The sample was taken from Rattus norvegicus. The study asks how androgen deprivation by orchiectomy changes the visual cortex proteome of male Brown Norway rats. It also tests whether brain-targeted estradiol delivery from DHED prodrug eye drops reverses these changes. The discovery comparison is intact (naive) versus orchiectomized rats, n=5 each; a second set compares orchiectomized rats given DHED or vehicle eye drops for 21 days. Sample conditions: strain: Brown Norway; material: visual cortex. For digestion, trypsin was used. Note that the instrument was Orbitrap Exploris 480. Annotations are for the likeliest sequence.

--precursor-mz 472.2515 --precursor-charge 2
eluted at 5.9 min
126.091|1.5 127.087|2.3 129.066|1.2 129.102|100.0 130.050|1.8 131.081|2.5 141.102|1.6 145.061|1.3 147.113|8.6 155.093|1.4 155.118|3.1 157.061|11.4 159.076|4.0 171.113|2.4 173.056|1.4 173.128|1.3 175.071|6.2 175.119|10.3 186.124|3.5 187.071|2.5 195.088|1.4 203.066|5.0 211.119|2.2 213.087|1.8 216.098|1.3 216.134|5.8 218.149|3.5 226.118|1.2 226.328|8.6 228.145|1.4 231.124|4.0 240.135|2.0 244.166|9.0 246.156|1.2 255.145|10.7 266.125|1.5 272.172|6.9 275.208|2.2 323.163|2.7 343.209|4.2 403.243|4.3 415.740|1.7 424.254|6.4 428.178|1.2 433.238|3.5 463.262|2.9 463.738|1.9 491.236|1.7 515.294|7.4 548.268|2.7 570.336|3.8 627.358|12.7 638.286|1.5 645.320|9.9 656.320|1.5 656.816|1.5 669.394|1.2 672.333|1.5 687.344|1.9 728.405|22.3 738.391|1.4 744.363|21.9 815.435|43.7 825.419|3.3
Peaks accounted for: 175.119 = y1 +R, 272.172 = y2 +P, 343.209 = y3 +A, 515.294 = y5 +AT, 687.344 = y7 +GD, 744.363 = y8 +G, 672.333 = b8, 255.145 = y2-NH3, 240.135 = b3-NH3, 463.738 = precursor-NH3 2+
Candidates, best first:
1) KAGGDATAPR [99%]
Theoretical neutral mass: 942.4883 Da | Bond coverage: 6 of 9 | Measured neutral mass: 942.488 Da | Order not shown by the fragments: K1-A2, G4-D5, A6-T7